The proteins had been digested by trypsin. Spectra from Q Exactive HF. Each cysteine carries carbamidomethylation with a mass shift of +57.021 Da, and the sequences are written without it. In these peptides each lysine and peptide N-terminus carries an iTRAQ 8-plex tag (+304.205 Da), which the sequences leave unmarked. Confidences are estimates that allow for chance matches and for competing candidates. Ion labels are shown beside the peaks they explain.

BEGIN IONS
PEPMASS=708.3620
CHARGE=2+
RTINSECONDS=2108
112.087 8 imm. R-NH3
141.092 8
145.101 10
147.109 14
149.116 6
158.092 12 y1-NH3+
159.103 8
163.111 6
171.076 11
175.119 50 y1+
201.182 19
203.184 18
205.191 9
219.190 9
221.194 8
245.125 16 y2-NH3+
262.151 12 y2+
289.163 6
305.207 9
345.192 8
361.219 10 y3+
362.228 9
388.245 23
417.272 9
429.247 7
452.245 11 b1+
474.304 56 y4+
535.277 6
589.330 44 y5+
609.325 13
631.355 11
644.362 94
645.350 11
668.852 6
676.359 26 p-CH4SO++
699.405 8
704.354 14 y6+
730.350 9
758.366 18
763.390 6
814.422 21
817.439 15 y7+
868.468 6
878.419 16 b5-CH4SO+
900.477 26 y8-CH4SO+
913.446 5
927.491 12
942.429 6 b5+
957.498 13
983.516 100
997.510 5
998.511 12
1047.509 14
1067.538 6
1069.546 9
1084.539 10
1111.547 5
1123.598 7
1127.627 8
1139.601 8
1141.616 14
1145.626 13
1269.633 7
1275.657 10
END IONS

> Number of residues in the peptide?
The peptide is 9 residues long.

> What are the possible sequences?
M[Oxidation]M[Oxidation]LDDIVSR
Confidence: 0.99
Competing matches: n/a

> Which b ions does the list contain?
b1 and b5.

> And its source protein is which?
Far upstream element-binding protein 2 (KHSRP, A0A452GAP9), residues 209 to 217 (shared; other genes: 1).

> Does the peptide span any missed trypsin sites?
No site was missed.

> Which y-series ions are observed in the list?
y1, y2, y3, y4, y5, y6 and y7.